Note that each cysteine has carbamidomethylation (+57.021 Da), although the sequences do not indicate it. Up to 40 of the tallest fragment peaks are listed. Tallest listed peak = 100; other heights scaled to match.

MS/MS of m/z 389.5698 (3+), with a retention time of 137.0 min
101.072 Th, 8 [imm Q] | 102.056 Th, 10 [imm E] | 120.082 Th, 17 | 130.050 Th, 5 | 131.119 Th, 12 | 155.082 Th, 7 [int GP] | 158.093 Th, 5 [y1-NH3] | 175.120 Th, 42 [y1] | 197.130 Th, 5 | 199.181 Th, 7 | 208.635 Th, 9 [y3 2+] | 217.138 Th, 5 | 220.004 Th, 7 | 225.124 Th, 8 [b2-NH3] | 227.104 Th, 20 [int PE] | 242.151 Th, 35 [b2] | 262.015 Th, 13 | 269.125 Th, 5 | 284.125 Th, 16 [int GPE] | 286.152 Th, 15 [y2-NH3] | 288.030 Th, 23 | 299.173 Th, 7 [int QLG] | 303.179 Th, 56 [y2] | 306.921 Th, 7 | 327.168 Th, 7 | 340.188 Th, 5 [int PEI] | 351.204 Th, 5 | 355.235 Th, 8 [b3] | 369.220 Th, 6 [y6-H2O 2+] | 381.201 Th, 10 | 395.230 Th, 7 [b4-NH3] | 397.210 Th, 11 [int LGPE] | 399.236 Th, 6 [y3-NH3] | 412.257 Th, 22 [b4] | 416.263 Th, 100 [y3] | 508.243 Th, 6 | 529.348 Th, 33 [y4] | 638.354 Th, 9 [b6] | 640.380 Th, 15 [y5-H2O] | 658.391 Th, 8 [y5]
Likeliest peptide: LQLGPEILQR - 0.99
Modifications: none
Theoretical neutral mass: 1165.6819 Da
Error: +4.8 ppm
Matched intensity: 78%
Source protein: Alpha-methylacyl-CoA racemase (AMACR, Q9UHK6)
Position in protein: 88-97
Order not fixed by the main ion series: L1-Q2

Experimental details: Sample species: Homo sapiens. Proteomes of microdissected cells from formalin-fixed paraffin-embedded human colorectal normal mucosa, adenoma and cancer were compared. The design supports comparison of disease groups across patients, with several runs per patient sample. Sample conditions: material: colorectal tissue, microdissected cells (FFPE); clinical group: cancer. Protease: trypsin. Frag. method: HCD.